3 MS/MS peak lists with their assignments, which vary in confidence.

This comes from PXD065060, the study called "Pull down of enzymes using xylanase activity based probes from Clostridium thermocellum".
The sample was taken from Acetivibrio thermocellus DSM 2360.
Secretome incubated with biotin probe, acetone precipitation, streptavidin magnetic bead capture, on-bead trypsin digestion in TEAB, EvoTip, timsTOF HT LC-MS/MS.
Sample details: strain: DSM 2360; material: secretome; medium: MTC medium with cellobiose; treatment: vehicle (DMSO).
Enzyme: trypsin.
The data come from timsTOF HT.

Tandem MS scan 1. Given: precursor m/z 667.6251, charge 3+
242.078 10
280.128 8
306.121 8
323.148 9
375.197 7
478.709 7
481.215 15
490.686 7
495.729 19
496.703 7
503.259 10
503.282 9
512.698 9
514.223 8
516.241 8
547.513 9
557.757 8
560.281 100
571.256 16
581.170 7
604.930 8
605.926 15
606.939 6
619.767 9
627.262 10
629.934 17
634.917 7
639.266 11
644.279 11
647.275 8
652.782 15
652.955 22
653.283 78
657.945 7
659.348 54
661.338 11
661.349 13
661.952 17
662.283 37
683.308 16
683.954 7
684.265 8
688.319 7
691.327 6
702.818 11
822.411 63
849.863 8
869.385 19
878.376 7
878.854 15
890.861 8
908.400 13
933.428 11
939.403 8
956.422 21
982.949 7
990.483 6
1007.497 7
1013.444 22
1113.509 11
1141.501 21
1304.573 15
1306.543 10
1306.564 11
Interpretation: unassigned

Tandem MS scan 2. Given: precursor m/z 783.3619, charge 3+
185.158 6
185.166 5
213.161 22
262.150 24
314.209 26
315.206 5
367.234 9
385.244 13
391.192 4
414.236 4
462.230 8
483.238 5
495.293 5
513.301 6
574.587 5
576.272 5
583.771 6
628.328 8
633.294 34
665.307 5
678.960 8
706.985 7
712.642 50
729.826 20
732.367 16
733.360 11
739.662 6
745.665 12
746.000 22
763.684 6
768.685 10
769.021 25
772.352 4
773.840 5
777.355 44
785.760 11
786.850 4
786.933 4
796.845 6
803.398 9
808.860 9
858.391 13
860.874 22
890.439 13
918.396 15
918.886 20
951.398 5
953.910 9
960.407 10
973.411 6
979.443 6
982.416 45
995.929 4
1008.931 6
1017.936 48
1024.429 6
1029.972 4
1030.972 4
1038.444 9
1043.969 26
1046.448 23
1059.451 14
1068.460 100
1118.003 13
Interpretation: no confident match

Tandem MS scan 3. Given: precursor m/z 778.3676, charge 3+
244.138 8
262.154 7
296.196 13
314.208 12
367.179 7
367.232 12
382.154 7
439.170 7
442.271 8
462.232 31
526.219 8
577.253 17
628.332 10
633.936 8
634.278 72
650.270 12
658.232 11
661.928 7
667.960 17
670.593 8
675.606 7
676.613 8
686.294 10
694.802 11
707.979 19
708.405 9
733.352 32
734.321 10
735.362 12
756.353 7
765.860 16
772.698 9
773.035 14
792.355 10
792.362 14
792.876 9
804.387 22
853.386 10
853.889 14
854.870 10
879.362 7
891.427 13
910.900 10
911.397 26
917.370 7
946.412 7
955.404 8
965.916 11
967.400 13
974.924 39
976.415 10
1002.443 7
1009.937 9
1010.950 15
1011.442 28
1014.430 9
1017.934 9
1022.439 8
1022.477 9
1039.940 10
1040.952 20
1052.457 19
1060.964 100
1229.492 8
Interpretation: not identified